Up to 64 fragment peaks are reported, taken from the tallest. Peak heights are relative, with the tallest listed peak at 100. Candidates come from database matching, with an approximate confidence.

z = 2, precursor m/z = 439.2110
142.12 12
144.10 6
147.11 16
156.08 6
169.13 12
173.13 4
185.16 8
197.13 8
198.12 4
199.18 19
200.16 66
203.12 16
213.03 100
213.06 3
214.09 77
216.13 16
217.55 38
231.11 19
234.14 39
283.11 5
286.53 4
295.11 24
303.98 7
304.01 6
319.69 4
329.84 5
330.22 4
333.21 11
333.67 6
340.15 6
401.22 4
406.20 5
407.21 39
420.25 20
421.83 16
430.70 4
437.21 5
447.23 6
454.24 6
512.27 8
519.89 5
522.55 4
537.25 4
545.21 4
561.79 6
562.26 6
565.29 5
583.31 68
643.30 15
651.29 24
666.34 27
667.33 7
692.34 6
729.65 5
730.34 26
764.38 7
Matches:
#1 FM(+15.99)YSVSK	0.99
Modified residues: oxidation on M2 | Formula: C40H60N8O12S | Monoisotopic mass: 876.4051 Da | Precursor mass error: +2.6 ppm | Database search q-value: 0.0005 | From protein: Rod cGMP-specific 3',5'-cyclic phosphodiesterase subunit beta isoform X1 (pde6b, A0AC58IAR7) | Location: 544-550 | Measured neutral mass: 876.407 Da
Marked peaks:
147.11,y1
234.14,y2
333.21,y3
420.25,y4
583.31,y5
730.34,y6
295.11,b2
545.21,b4
216.13,y2-H2O
565.29,y5-H2O
666.34,y6-CH4SO
231.11,b2-CH4SO
407.21,parent-CH4SO++
430.70,parent-NH3++
437.21,internal-YSVS

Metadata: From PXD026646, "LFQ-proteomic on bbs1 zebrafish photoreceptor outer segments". Source organism: Danio rerio. Proteins were subjected to digestion with trypsin. Which instrument and fragmentation? Q Exactive HF and HCD.